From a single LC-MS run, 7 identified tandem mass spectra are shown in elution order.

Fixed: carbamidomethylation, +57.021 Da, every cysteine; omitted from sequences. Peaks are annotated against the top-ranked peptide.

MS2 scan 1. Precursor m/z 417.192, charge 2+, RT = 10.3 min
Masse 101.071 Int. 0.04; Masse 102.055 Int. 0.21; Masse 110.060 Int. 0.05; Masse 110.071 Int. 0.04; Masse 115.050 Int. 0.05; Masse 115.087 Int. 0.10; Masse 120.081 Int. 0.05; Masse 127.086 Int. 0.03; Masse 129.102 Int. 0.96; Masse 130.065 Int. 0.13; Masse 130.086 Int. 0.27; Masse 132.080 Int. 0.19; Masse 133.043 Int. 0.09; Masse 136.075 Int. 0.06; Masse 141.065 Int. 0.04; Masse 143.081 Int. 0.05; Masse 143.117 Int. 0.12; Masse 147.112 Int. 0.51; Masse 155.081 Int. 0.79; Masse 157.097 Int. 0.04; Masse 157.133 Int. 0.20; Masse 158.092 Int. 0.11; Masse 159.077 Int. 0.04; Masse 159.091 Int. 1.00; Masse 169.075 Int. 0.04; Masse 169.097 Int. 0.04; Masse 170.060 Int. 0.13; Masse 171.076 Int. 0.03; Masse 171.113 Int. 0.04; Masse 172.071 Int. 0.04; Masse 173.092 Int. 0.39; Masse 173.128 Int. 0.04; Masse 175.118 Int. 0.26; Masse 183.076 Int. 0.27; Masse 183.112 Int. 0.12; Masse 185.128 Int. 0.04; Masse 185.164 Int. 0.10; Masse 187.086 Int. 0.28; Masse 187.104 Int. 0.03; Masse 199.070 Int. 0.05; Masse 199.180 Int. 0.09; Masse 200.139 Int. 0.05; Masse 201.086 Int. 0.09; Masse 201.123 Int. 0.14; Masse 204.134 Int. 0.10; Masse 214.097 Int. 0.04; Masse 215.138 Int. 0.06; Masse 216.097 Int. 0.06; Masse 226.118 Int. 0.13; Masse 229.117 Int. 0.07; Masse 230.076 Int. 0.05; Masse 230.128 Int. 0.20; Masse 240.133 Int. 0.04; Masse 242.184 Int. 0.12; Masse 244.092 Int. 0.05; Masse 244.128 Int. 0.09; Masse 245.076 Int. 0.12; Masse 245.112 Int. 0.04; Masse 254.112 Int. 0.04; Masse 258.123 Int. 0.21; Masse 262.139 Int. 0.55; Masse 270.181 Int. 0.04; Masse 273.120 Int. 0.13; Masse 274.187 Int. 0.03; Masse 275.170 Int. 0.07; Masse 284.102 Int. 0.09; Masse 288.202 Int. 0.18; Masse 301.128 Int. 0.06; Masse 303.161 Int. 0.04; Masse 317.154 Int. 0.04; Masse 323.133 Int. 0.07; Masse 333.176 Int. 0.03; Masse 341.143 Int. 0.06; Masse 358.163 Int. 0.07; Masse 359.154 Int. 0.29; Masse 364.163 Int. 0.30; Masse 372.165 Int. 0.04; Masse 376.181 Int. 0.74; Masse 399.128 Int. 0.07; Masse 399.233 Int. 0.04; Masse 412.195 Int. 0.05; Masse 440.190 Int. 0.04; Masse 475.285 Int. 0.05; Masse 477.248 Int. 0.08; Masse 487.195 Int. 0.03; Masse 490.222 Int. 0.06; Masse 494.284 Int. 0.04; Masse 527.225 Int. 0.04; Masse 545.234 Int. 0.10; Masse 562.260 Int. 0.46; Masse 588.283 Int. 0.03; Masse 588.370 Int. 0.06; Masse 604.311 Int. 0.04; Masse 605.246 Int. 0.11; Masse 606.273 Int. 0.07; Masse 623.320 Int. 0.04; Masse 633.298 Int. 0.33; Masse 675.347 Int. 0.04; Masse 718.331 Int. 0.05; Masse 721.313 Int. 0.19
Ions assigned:
- a1, 102.055
- internal-AA-CO, 115.087
- y1-H2O, 129.102
- y1-NH3, 130.086
- internal-AA, 143.081
- y1, 147.112
- imm(W), 159.091
- a2, 173.092
- b2-H2O, 183.076
- b2, 201.086
- internal-ND, 230.076
- internal-AW-CO, 230.128
- a3, 244.128
- y2-NH3, 245.112
- b3-H2O, 254.112
- internal-AW, 258.123
- y2, 262.139
- y4-NH3++, 273.120
- internal-WN, 301.128
- y5++, 317.154
- y3-NH3, 359.154
- internal-AWN, 372.165
- y3, 376.181
- b4-H2O, 440.190
- internal-AWND, 487.195
- y4-NH3, 545.234
- y4, 562.260
- y5, 633.298
Best candidate: EAAWNDK, 98%
Mods: none; Explained intensity: 53%; Observed mass: 832.369 Da

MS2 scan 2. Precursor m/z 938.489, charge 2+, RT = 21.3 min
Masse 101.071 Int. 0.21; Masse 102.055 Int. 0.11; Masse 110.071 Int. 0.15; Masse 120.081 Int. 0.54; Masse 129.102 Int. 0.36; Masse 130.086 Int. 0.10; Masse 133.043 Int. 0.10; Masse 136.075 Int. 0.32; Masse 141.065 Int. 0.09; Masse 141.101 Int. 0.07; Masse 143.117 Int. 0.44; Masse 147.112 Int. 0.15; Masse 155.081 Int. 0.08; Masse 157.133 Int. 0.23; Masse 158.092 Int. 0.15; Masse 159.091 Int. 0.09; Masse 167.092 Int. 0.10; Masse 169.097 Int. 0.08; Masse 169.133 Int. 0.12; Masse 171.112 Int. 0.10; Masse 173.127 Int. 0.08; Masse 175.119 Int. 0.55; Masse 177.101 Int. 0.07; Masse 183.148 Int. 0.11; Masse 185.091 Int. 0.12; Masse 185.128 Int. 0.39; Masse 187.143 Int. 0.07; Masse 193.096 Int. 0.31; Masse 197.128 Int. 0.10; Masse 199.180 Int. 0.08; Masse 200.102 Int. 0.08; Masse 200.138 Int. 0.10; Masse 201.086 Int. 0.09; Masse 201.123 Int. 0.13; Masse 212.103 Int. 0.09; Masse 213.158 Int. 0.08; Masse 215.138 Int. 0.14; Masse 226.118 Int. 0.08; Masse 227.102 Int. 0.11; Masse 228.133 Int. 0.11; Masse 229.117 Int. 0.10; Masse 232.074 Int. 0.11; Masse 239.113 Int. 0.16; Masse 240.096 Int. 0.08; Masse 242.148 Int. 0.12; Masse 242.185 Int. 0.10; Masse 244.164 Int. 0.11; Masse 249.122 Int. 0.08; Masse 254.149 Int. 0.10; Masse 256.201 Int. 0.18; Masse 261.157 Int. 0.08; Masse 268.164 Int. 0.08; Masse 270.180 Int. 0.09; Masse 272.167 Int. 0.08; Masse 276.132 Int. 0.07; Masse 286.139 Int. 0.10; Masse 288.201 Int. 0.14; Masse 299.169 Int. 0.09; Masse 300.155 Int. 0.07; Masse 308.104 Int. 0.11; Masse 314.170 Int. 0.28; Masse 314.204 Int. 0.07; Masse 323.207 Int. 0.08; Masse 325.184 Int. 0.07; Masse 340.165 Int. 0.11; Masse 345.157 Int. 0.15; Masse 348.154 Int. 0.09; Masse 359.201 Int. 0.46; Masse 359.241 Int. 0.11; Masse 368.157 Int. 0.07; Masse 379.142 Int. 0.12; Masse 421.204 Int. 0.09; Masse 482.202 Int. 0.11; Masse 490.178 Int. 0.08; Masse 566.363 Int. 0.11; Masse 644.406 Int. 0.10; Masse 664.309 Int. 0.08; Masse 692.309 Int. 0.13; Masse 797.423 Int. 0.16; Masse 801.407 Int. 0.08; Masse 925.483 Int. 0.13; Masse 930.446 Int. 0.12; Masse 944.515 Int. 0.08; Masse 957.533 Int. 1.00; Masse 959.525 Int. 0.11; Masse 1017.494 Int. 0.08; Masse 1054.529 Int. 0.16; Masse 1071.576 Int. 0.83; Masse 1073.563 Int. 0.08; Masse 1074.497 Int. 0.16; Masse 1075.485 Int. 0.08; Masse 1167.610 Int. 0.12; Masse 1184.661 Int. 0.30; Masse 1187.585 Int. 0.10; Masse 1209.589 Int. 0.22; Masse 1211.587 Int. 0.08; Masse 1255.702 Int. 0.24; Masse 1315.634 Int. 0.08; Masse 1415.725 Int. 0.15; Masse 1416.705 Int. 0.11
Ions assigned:
- imm(E), 102.055
- imm(F), 120.081
- imm(C(cam)), 133.043
- a2, 157.133
- y1-NH3, 158.092
- y1, 175.119
- b2, 185.128
- internal-VVA, 270.180
- y2, 288.201
- internal-AIN, 299.169
- b3, 314.170
- internal-INP, 325.184
- internal-CAI, 345.157
- internal-AEF, 348.154
- y3, 359.241
- internal-FCA, 379.142
- y6, 644.406
- a6, 664.309
- b6, 692.309
- y9, 957.533
- y10, 1071.576
- y11, 1184.661
- y12, 1255.702
- y13, 1415.725
Best candidate: LAEFCAINPSESVVALR, 90%
Mods: only the fixed ones; Explained intensity: 39%; Observed mass: 1874.963 Da

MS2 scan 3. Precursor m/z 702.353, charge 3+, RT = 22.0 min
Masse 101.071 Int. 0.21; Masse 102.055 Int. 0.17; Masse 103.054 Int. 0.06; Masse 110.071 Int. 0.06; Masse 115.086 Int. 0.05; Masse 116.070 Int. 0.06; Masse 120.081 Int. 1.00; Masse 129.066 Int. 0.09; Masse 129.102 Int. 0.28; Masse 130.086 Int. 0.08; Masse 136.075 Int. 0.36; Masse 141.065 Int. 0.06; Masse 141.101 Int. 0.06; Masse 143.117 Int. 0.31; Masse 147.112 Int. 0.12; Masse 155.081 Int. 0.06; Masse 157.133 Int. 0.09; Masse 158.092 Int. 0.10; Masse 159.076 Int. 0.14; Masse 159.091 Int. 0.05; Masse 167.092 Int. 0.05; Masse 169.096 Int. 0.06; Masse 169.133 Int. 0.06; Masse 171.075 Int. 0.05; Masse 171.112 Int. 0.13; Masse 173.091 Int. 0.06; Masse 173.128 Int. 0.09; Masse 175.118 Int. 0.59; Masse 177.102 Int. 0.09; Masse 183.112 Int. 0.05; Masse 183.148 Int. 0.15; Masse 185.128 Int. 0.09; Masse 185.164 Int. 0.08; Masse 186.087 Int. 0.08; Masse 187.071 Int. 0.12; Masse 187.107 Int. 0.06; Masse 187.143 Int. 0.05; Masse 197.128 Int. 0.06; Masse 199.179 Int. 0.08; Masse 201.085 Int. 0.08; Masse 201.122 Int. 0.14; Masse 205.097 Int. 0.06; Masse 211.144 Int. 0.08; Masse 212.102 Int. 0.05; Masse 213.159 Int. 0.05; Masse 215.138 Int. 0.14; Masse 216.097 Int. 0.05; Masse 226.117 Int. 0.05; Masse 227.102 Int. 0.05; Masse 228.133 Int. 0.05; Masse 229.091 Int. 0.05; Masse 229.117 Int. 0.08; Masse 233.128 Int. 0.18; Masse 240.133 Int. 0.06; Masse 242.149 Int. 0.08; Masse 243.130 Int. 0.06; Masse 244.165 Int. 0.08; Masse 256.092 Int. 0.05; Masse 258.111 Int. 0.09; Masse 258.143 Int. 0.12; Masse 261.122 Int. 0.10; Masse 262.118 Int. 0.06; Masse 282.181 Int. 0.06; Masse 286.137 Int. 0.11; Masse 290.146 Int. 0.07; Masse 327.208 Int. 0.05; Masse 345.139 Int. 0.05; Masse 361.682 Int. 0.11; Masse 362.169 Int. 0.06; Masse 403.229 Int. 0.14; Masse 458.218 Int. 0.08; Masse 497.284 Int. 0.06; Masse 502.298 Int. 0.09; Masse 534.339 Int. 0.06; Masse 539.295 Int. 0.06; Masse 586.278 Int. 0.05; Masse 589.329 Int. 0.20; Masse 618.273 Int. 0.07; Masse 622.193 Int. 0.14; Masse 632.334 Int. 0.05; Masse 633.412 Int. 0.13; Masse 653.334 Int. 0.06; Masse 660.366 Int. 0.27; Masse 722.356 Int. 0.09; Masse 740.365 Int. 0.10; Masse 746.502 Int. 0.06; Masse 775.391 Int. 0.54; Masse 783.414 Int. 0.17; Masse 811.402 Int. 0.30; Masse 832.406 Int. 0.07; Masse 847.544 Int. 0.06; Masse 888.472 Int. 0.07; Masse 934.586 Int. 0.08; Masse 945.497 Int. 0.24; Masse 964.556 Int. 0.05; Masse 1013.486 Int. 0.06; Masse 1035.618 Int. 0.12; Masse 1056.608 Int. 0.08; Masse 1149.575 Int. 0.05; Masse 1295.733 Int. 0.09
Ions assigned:
- imm(Q), 101.071
- imm(E), 102.055
- imm(F), 120.081
- y1-NH3, 158.092
- a2, 173.128
- y1, 175.118
- b2-H2O, 183.112
- b2, 201.122
- b3-H2O, 240.133
- b3, 258.143
- internal-GFG, 262.118
- internal-GID, 286.137
- y2, 290.146
- internal-SGEA, 345.139
- y3, 403.229
- b5, 458.218
- y4, 502.298
- y5, 589.329
- y6, 660.366
- y7, 775.391
- y8, 888.472
- y9, 945.497
- b11, 1013.486
- y11, 1149.575
Best candidate: LSGEALQGAEGFGIDASVLDR, 99%
Mods: none; Explained intensity: 40%; Observed mass: 2104.037 Da

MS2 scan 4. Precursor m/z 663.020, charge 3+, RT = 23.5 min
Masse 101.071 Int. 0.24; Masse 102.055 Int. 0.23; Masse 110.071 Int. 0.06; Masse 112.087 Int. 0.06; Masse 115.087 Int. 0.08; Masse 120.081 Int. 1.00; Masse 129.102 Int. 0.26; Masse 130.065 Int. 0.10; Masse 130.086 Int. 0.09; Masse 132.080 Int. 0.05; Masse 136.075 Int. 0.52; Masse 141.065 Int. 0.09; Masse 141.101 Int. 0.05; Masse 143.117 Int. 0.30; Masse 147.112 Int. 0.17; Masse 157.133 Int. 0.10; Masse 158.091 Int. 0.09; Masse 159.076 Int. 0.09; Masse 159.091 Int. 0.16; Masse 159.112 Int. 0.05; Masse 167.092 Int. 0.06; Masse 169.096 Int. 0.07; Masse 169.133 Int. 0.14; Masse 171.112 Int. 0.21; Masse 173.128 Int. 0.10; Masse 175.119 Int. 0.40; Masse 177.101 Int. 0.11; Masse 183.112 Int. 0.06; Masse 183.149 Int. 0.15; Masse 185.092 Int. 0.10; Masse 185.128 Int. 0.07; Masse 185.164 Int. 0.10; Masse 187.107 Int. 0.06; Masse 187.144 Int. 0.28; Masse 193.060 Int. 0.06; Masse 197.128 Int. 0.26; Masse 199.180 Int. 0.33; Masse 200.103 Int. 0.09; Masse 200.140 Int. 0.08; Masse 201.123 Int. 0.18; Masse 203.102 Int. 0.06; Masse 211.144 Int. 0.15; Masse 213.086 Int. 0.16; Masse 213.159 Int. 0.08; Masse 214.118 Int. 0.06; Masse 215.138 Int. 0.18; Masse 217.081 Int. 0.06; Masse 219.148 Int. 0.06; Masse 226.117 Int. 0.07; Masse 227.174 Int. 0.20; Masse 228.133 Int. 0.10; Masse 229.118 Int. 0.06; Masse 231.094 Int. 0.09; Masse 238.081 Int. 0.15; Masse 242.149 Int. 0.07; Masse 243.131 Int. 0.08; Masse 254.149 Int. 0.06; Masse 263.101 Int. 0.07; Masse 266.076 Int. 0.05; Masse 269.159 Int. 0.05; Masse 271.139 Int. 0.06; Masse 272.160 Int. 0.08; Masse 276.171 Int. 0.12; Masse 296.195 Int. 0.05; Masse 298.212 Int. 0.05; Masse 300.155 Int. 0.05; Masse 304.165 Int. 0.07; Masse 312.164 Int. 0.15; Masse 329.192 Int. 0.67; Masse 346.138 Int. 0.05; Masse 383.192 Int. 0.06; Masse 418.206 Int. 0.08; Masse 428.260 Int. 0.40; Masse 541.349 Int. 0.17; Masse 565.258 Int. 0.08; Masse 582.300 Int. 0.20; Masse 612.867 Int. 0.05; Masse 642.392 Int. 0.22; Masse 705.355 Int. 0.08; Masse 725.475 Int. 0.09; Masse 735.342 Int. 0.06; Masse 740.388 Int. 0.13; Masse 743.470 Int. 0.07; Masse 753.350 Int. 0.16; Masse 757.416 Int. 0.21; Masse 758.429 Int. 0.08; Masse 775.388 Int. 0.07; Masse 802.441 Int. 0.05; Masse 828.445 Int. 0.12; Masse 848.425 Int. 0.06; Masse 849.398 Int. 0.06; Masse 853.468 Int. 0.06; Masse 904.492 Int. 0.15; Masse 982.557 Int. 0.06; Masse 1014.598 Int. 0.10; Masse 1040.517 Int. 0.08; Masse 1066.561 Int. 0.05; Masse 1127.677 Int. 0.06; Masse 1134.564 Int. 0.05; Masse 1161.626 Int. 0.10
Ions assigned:
- imm(Q), 101.071
- imm(E), 102.055
- imm(R-NH3), 112.087
- imm(F), 120.081
- y1-NH3, 158.091
- y1, 175.119
- a2, 199.180
- b2, 227.174
- internal-VPG, 254.149
- b3, 298.212
- internal-DAL, 300.155
- y3-NH3, 312.164
- y3, 329.192
- y4, 428.260
- y5, 541.349
- y6, 642.392
- b7, 740.388
- y7, 757.416
- b8, 853.468
- y8, 904.492
- y10, 1134.564
Best candidate: IIAQQDALTEFDTLVPGR, 99%
Mods: none; Explained intensity: 37%; Observed mass: 1986.038 Da

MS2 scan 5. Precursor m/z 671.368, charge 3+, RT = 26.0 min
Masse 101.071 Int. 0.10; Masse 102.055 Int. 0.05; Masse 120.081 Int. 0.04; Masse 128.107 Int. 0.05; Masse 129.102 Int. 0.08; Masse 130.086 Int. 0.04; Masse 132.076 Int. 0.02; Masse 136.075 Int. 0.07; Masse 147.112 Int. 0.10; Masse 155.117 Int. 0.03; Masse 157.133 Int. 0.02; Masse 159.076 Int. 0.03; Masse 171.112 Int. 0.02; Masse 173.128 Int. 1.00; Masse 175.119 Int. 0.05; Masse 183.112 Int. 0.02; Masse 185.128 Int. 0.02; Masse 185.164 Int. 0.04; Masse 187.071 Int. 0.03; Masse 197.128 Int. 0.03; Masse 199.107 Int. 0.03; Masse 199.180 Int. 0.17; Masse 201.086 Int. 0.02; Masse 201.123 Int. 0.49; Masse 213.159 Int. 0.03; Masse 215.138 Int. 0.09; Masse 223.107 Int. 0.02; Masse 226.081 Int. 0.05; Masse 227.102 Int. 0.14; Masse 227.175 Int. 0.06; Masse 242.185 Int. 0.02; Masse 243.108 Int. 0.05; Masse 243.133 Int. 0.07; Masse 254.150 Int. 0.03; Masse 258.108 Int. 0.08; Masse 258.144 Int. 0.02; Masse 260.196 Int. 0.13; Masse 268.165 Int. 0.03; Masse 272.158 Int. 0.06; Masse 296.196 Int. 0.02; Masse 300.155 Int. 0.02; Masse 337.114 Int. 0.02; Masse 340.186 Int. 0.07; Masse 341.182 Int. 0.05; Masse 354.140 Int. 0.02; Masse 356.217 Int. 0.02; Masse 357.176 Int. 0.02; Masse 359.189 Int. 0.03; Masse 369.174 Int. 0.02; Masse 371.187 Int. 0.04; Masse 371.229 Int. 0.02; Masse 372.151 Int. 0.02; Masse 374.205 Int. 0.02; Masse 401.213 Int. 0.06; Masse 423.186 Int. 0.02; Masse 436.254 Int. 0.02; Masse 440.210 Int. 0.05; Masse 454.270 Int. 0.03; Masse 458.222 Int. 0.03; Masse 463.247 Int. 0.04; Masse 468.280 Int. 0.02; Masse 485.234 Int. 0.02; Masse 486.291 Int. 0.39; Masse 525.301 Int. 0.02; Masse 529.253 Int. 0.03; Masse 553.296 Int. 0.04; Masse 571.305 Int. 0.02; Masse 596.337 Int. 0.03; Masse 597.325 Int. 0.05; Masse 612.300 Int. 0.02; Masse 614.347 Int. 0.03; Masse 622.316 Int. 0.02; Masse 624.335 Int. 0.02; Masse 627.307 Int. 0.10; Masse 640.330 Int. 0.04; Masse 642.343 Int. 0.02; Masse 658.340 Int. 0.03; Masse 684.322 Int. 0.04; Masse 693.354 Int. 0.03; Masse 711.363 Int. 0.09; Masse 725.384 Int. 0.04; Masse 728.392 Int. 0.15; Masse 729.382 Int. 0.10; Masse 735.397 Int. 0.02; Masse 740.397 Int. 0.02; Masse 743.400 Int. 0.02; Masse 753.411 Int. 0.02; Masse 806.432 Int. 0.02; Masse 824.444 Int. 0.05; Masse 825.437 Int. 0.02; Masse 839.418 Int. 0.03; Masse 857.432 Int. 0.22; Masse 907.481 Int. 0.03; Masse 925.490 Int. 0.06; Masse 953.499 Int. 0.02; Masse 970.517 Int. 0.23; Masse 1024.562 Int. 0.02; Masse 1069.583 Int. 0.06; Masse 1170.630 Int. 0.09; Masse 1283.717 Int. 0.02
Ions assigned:
- imm(Q), 101.071
- imm(E), 102.055
- y1-H2O, 129.102
- y1-NH3, 130.086
- y1, 147.112
- internal-AL-CO, 157.133
- internal-AS, 159.076
- internal-VA, 171.112
- a2, 173.128
- b2-H2O, 183.112
- internal-AL, 185.128
- internal-VL-CO, 185.164
- internal-GE, 187.071
- internal-LT-H2O, 197.128
- internal-PE-CO, 199.107
- internal-EA, 201.086
- b2, 201.123
- internal-VL, 213.159
- internal-LT, 215.138
- internal-PE, 227.102
- y2-H2O, 242.185
- internal-NQ, 243.108
- internal-LE, 243.133
- b3-H2O, 254.150
- internal-GEA, 258.108
- internal-VAS, 258.144
- y2, 260.196
- b3, 272.158
- internal-LGE, 300.155
- internal-PEL, 340.186
- b4-H2O, 341.182
- internal-ENQ-H2O, 354.140
- internal-LEN, 357.176
- b4, 359.189
- y3-H2O, 371.229
- internal-ENQ, 372.151
- y4-H2O, 468.280
- internal-LENQ, 485.234
- y4, 486.291
- y5-H2O, 596.337
- y5-NH3, 597.325
- y5, 614.347
- b7-H2O, 640.330
- b7, 658.340
- b8-H2O, 711.363
- y6, 728.392
- b8, 729.382
- b9-H2O, 824.444
- y7-H2O, 839.418
- y7, 857.432
- b10-H2O, 925.490
- y8-NH3, 953.499
- y8, 970.517
- b11-H2O, 1024.562
- y9, 1069.583
- y10, 1170.630
- y11, 1283.717
Best candidate: TVASLGEALTVLENQPELK, 99%
Mods: none; Explained intensity: 76%; Observed mass: 2011.082 Da

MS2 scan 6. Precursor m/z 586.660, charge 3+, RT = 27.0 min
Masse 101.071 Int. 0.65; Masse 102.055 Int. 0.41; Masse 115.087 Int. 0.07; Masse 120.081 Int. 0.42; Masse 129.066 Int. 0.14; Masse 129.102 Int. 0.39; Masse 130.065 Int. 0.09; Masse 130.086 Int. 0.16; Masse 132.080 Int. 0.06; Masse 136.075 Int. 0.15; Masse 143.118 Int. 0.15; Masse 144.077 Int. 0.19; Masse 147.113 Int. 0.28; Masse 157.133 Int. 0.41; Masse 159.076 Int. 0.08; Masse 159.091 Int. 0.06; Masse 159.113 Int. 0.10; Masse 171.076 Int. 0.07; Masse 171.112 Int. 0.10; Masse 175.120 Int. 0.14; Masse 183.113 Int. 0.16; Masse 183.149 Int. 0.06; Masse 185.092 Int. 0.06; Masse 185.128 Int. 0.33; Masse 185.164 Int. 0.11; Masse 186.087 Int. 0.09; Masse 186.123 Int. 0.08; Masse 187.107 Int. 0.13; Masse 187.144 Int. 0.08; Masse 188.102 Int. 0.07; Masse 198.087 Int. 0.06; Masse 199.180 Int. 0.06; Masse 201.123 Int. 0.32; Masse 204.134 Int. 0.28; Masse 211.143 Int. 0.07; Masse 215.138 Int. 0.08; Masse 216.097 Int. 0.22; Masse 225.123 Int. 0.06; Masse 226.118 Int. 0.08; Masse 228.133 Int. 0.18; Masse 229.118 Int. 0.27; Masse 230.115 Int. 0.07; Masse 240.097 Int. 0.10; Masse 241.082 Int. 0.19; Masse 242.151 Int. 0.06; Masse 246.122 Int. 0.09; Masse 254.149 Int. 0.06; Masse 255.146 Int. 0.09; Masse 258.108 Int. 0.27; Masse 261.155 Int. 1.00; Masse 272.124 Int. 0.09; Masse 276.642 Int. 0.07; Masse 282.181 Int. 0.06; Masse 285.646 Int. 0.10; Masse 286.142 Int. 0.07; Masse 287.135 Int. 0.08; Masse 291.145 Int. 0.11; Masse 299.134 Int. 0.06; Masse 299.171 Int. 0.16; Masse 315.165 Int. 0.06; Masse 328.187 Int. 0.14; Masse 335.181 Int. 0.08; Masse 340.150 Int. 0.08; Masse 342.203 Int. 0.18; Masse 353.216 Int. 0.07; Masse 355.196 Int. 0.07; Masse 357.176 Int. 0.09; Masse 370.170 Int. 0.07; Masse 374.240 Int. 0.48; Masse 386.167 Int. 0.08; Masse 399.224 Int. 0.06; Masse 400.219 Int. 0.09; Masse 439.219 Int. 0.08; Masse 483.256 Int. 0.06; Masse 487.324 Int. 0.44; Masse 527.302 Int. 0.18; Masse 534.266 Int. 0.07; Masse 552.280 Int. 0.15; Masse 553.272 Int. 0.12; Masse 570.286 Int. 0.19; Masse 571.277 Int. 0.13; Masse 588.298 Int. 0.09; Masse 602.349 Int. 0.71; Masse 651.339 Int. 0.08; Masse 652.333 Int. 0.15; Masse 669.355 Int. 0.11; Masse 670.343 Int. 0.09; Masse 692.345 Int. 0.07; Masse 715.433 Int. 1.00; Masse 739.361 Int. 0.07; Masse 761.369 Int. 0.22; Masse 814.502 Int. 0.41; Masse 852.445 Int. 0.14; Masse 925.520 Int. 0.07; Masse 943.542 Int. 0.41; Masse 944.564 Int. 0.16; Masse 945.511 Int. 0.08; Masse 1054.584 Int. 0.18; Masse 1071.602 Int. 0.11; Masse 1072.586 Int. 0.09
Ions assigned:
- imm(Q), 101.071
- imm(E), 102.055
- y1-H2O, 129.102
- y1-NH3, 130.086
- internal-LG-CO, 143.118
- y1, 147.113
- a2, 157.133
- internal-LG, 171.112
- b2, 185.128
- internal-AN, 186.087
- y2-H2O, 186.123
- y2-NH3, 187.107
- internal-NT-CO, 188.102
- internal-NT-H2O, 198.087
- internal-EV-CO, 201.123
- y2, 204.134
- internal-NT, 216.097
- internal-VQ, 228.133
- internal-EV, 229.118
- internal-QE-CO, 230.115
- internal-QE-H2O, 240.097
- internal-QE, 258.108
- y3, 261.155
- internal-ANT, 287.135
- b3, 299.171
- internal-SVQ, 315.165
- internal-VLD, 328.187
- internal-EVL, 342.203
- internal-VQE, 357.176
- y4, 374.240
- internal-DLLG, 399.224
- b4, 400.219
- b5-H2O, 483.256
- y5, 487.324
- y10-H2O++, 527.302
- b6-H2O, 570.286
- b6-NH3, 571.277
- b6, 588.298
- y6, 602.349
- b7-H2O, 669.355
- b7-NH3, 670.343
- y7, 715.433
- y8, 814.502
- y9, 943.542
- y10-NH3, 1054.584
- y10, 1071.602
Best candidate: LANTTSVQEVLDLLGGK, 99%
Mods: none; Explained intensity: 68%; Observed mass: 1756.958 Da

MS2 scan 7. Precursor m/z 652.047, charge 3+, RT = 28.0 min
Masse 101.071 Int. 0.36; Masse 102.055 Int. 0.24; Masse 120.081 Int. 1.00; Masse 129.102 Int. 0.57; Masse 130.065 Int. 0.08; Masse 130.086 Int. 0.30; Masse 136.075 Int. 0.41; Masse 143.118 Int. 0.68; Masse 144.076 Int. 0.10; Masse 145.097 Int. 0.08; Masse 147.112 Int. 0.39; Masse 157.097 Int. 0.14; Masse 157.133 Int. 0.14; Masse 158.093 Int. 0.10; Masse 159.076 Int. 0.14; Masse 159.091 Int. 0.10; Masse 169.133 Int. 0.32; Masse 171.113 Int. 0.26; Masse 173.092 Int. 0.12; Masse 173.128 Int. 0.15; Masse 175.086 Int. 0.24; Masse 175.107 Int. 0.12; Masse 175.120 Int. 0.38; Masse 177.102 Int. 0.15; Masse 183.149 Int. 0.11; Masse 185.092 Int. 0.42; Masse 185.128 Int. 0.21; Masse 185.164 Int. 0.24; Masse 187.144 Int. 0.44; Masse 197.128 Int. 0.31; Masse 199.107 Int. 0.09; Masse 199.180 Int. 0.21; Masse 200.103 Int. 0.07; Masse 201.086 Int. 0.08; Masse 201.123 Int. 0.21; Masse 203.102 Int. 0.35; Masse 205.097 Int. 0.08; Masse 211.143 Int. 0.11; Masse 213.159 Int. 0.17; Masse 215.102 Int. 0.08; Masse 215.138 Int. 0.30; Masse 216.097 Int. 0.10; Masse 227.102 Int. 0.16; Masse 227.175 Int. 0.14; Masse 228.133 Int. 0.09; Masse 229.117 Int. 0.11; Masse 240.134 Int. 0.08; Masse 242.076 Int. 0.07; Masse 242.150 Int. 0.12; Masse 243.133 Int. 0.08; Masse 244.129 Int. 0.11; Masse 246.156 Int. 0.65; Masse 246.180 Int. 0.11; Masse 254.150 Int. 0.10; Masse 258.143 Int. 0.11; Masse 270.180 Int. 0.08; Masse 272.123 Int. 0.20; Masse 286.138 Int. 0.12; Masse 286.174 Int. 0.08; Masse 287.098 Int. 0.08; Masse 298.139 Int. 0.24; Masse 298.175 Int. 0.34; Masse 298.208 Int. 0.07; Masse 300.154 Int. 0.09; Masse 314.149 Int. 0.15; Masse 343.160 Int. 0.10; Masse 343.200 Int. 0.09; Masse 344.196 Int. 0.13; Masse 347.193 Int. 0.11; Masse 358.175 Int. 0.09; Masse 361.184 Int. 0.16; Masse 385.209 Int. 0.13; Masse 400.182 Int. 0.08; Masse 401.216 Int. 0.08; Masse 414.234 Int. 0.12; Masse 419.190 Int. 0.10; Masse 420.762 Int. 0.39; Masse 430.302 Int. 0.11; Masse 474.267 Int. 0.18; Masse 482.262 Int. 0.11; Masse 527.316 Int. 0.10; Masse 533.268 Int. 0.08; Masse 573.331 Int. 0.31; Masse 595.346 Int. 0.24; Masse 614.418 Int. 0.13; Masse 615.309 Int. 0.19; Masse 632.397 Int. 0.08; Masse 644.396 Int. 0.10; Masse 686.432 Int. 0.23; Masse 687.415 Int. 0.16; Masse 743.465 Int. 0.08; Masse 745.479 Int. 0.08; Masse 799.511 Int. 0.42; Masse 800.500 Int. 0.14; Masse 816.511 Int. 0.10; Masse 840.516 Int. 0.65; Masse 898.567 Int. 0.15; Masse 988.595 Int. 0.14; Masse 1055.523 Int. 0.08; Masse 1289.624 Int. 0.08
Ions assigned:
- imm(E), 102.055
- imm(F), 120.081
- y1-H2O, 129.102
- y1-NH3, 130.086
- y1, 147.112
- a2, 175.107
- b2-H2O, 185.092
- b2, 203.102
- y2, 246.180
- internal-GVD, 272.123
- internal-VDA, 286.138
- internal-PEA, 298.139
- b3-H2O, 298.175
- internal-DAL, 300.154
- internal-GVDA, 343.160
- internal-PVF, 344.196
- internal-EALA, 385.209
- internal-PVFG, 401.216
- internal-FGVD, 419.190
- y8++, 420.762
- y4, 430.302
- internal-PEALA, 482.262
- internal-PEALAL, 595.346
- y6, 614.418
- internal-PVFGVD, 615.309
- y7, 743.465
- y8, 840.516
Best candidate: TTIPVFGVDALPEALALVK, 90%
Mods: none; Explained intensity: 36%; Observed mass: 1953.119 Da
Looks chimeric with: TTLTAAITTVLAK, 2+, precursor 652.40. Ions: y6 632.397, y7 745.479, y8 816.511, y10 988.595

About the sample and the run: Proteins were proteolysed with trypsin. Spectra were recorded on Q Exactive HF using HCD fragmentation.